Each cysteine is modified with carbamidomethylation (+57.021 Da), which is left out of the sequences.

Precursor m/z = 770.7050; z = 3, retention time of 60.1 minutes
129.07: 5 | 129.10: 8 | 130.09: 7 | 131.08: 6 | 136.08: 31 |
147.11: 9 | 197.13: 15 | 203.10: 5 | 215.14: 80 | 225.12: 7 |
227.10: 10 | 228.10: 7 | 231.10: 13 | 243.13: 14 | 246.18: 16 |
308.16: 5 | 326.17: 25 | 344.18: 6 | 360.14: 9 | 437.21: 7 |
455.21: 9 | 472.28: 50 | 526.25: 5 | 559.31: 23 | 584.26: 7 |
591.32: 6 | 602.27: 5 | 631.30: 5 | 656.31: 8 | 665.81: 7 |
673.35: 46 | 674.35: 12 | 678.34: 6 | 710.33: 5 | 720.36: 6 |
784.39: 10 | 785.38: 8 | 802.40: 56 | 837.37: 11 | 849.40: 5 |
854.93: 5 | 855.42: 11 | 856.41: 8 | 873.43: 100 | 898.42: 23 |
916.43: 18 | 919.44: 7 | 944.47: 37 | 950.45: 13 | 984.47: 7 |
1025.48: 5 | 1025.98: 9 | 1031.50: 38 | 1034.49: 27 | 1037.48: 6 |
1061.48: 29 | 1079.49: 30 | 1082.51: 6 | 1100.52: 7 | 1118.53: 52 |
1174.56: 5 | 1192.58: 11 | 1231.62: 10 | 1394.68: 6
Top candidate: EITEEGKEYLSSAAENSPEVK (almost certain, 99%)
Calculated mass: 2309.0911 Da; Precursor error: +0.9 ppm; Intensity explained: 86%; Bond coverage: 16 of 20; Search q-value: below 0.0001; Source protein: Protein FATTY ACID EXPORT 3, chloroplastic (KIW84_033921, A0A9D4XY60); Neutral mass: 2309.093 Da; Order taken from the database: E1-I2, G6-E8, P18-E19
Fragment annotation: y1 147.11, y2 246.18, y4 472.28, y5 559.31, y6 673.35, y7 802.40, y8 873.43, y9 944.47, y10 1031.50, y11 1118.53, y12 1231.62, y13 1394.68, y16^2 854.93, y17^2 919.44, y18^3 656.31, y19^2 1034.49, b2 243.13, b3 344.18, b5 602.27, b8 916.43, b9 1079.49, b10 1192.58, b20^2 1082.51, y1-H2O 129.10, y1-NH3 130.09, y7-H2O 784.39, y8-H2O 855.42, y8-NH3 856.41, y11-H2O 1100.52, y19-H2O^2 1025.48, y19-NH3^2 1025.98, b2-H2O 225.12, b3-H2O 326.17, b4-H2O 455.21, b5-H2O 584.26, b8-H2O 898.42, b9-H2O 1061.48, b10-H2O 1174.56, b11-H2O^2 631.30, a2 215.14, int. TE-CO 203.10, int. PE 227.10, int. TE 231.10, int. TEE 360.14, Y immonium 136.08

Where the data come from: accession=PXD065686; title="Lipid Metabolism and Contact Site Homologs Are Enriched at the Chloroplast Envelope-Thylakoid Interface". The biological material was derived from Lathyrus oleraceus. Conditions of this sample: material: chloroplast membrane fraction; extract: sucrose gradient membrane fraction, in-gel tryptic digest. The proteins were cleaved with trypsin. The instrument used was Orbitrap Eclipse.